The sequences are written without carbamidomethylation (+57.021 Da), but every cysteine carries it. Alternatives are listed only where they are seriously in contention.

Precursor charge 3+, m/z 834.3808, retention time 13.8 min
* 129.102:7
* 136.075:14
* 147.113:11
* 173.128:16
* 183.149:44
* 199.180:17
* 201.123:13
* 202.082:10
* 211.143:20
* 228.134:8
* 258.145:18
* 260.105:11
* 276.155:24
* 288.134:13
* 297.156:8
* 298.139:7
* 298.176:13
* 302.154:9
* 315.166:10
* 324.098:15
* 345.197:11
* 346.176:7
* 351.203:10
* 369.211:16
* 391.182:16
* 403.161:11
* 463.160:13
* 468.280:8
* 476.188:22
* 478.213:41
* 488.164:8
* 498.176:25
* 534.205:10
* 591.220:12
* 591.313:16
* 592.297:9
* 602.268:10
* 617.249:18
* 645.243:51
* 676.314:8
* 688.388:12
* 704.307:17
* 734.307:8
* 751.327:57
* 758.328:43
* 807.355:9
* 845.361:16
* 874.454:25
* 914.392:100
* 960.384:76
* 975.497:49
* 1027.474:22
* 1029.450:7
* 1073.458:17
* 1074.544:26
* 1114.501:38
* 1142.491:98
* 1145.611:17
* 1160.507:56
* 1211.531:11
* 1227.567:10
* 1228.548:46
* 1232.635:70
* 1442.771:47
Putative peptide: ACEHFISDLSINSLYCLSDEK 99%
Calculated monoisotopic mass: 2500.1250 Da; Bonds covered: 15 of 20; Measured neutral mass: 2500.121 Da
Labelled peaks:
914.392,y7
1142.491,b10-H2O
960.384,b8
751.327,y6
1160.507,b10
645.243,b5
1228.548,y10
758.328,b6
478.213,y4
1114.501,y9
498.176,b4
276.155,y2
1027.474,y8
258.145,y2-H2O
617.249,a5
845.361,b7
391.182,y3
173.128,internal-IS-CO
324.098,internal-YC
136.075,immonium Y
201.123,internal-IS
1211.531,y10-NH3
147.113,y1
315.166,internal-SIN
202.082,internal-NS
734.307,y6-NH3
228.134,internal-IN
297.156,internal-SIN-H2O
129.102,y1-H2O

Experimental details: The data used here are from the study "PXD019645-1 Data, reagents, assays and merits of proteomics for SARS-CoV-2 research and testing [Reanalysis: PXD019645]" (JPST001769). The digest was prepared with trypsin. The measurements were made on Orbitrap Fusion Lumos.